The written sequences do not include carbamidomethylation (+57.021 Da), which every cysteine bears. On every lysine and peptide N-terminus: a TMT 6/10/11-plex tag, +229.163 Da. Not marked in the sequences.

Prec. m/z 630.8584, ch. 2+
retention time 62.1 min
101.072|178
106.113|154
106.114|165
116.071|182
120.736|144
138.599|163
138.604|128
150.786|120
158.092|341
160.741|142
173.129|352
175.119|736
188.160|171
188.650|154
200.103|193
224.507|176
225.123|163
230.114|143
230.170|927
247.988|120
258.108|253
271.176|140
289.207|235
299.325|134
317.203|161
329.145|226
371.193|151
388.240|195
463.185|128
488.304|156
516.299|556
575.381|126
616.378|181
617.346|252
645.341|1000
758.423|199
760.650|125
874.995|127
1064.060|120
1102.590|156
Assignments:
mz,ion
175.12,y1 +R
616.38,y5
317.20,b1 +S
388.24,b2 +A
516.30,b3 +Q
645.34,b4 +E
758.42,b5 +L
158.09,y1-NH3
271.18,y2-NH3
289.21,a1
488.30,a3
617.35,a4
200.10,int AQ
230.11,int QE-CO
258.11,int QE
329.15,int AQE
371.19,int QEL
101.07,Q immonium
230.17,intact tag
Suggested sequence: SAQELQSIR (high)
Modifications: only the fixed ones | Molecular formula: C50[13C]4H94N15[15N]O18 | Precursor mass error: -1.1 ppm | Matched intensity: 66% | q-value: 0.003 | Neutral mass: 1259.702 Da | Residues the ladder does not order: Q6-I8

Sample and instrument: The sample originates from Drosophila melanogaster. The sample: material: whole embryos; time: 3-5 h after egg laying (post-MZT); extract: iPOND streptavidin pull-down of EdU-labelled nascent chromatin; multiplexed conditions: EdU pulse and thymidine chase replicates. Protein digestion was performed with trypsin. Acquired with HCD fragmentation.